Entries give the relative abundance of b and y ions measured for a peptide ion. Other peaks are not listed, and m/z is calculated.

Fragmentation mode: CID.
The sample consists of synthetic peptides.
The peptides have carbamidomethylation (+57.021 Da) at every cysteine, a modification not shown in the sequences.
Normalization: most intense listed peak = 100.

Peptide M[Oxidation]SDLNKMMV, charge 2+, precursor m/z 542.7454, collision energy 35
484.206		100 b8^2
836.364		61 b7
967.405		27 b8
249.127		20 y2
425.712		14 y7^2
380.167		13 y3
418.686		12 b7^2
705.324		12 b6
622.305		7 y5
235.075		6 b2
508.262		6 y4
577.229		6 b5
850.416		6 y7
350.102		5 b3
735.389		5 y6
463.186		4 b4
311.656		3 y5^2
353.165		2 b6^2
469.228		2 y8^2
937.448		1 y8

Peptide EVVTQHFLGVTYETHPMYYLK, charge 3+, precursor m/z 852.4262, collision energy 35
999.993		100 y16^2
814.417		98 y6
1114.546		50 y18^2
931.463		49 y15^2
1205.083		36 b20^2
1164.080		34 y19^2
801.387		32 y13^2
841.420		29 b7
1148.541		26 b19^2
951.476		25 y7
1052.523		25 y8
723.342		23 y11^2
1064.022		18 y17^2
1181.566		17 y9
871.431		15 b15^2
1110.594		15 b10
1067.009		14 b18^2
672.818		12 y10^2
857.929		12 y14^2
1344.629		11 y10
1445.677		11 y11
954.504		10 b8
694.352		9 b6
476.241		8 y7^2
526.765		8 y8^2
985.477		8 b17^2
1011.526		7 b9
423.260		6 y3
586.324		6 y4
802.901		6 b14^2
1503.748		6 b13
591.287		4 y9^2
717.364		4 y5
1211.642		4 b11
1604.796		4 b14
1601.767		3 y13
1714.851		3 y14
260.197		2 y2
328.187		2 b3
477.756		2 b8^2
557.293		2 b5
606.325		2 b11^2
772.876		2 y12^2
1213.614		2 y20^2
429.234		1 b4
555.801		1 b10^2
752.378		1 b13^2
919.957		1 b16^2
1374.705		1 b12
1544.745		1 y12

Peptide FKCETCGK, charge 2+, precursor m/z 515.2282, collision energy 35
754.286		100 y6
276.171		20 b2
442.175		19 b7^2
594.255		11 y5
465.213		10 y4
436.201		8 b3
364.165		3 y3
565.244		3 b4
204.134		2 y2
826.322		2 b6
882.381		2 y7
883.344		2 b7
666.292		1 b5

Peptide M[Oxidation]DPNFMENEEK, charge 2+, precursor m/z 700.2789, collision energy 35
1137.488		100 y9
569.248		91 y9^2
779.324		41 y6
621.234		27 b5
648.284		24 y5
926.392		21 y7
263.070		20 b2
519.241		19 y4
752.274		13 b6
881.317		12 b7
1040.435		9 y8
1253.445		7 b10
1124.402		6 b9
1252.515		6 y10
276.155		5 y2
474.165		5 b4
405.198		4 y3
520.721		3 y8^2
626.761		3 y10^2
995.360		3 b8
360.122		2 b3
390.166		2 y6^2

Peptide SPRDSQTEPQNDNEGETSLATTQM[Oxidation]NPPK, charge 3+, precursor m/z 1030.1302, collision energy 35
1094.495		100 y20^2
901.401		84 b8
1003.488		49 y9
932.451		39 y8
1374.599		39 y25^2
1078.970		32 b20^2
831.403		19 y7
892.870		18 b16^2
943.393		16 b17^2
986.909		16 b18^2
1203.604		15 y11
1116.572		13 y10
341.218		11 y3
1129.494		11 b21^2
1304.651		11 y12
730.355		10 y6
1159.016		9 y21^2
1180.018		9 b22^2
1043.451		8 b19^2
455.261		7 y4
602.297		7 y5
998.454		7 b9
1126.512		7 b10
1317.565		7 b24^2
1490.716		7 y14
671.311		6 b6
772.358		6 b7
867.404		5 y16^2
1423.113		5 b26^2
456.220		4 b4
799.838		4 b14^2
828.348		4 b15^2
1240.555		4 b11
1355.582		4 b12
735.316		3 b13^2
810.383		3 y15^2
924.918		3 y17^2
1209.540		3 y22^2
1317.085		3 y24^2
1598.668		3 b14
543.252		2 b5
558.790		2 y10^2
620.781		2 b11^2
652.829		2 y12^2
745.861		2 y14^2
981.939		2 y18^2
1273.569		2 y23^2
1469.625		2 b13
1471.639		2 b27^2
1733.801		2 y16
1848.828		2 y17
717.351		1 y13^2
1433.694		1 y13

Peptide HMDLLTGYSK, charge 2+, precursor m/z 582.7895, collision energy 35
896.472		100 y8
1027.513		42 y9
269.107		32 b2
781.445		21 y7
555.277		18 y5
931.434		16 b8
610.302		10 b5
668.361		10 y6
1018.466		10 b9
384.134		8 b3
497.218		8 b4
454.230		7 y4
234.145		6 y2
711.349		6 b6
768.371		6 b7
397.208		3 y3
509.737		2 b9^2